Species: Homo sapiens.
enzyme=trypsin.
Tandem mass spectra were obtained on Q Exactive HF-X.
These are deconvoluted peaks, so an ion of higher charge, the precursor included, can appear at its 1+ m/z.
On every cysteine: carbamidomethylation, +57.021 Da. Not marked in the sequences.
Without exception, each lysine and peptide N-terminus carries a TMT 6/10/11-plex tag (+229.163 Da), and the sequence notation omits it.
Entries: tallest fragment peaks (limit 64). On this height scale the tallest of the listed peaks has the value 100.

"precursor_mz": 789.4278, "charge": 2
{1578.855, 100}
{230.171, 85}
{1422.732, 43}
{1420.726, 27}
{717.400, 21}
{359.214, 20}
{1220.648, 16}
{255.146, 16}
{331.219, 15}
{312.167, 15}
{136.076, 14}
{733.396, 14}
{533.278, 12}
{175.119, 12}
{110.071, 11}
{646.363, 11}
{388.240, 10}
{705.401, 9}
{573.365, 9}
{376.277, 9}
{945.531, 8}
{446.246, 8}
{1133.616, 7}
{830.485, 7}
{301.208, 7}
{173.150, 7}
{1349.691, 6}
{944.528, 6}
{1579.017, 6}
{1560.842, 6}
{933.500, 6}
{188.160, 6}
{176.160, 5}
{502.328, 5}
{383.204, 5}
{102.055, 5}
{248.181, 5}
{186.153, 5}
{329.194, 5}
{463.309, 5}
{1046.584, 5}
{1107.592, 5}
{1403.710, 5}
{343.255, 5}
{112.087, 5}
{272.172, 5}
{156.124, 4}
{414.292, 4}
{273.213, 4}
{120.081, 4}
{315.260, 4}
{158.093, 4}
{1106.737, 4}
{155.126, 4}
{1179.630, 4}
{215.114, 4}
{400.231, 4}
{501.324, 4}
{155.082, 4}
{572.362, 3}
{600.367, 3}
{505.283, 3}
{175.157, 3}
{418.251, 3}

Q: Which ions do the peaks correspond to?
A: 102.055 = immonium E; 112.087 = immonium R-NH3; 136.076 = immonium Y; 158.093 = y(1)-NH3; 175.119 = y(1); 230.171 = tag ion; 255.146 = y(2)-NH3; 272.172 = y(2); 312.167 = y(3)-NH3; 329.194 = y(3); 331.219 = a(1); 359.214 = b(1); 383.204 = y(4)-NH3; 400.231 = y(4); 418.251 = a(2); 446.246 = b(2); 505.283 = a(3); 533.278 = b(3); 646.363 = b(4); 717.400 = b(5); 830.485 = b(6); 944.528 = b(7); 1107.592 = b(8)

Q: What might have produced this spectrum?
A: ESSLALNYAAGPR (99%)

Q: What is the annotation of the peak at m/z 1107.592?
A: m/z 1107.592 is labelled b(8), which refers to the first 8 residues (ESSLALNY), charge 1+.

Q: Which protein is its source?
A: Nuclear receptor corepressor 2 (NCOR2, Q9Y618), residues 1717 to 1729.

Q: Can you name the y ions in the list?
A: y1, y2, y3 and y4.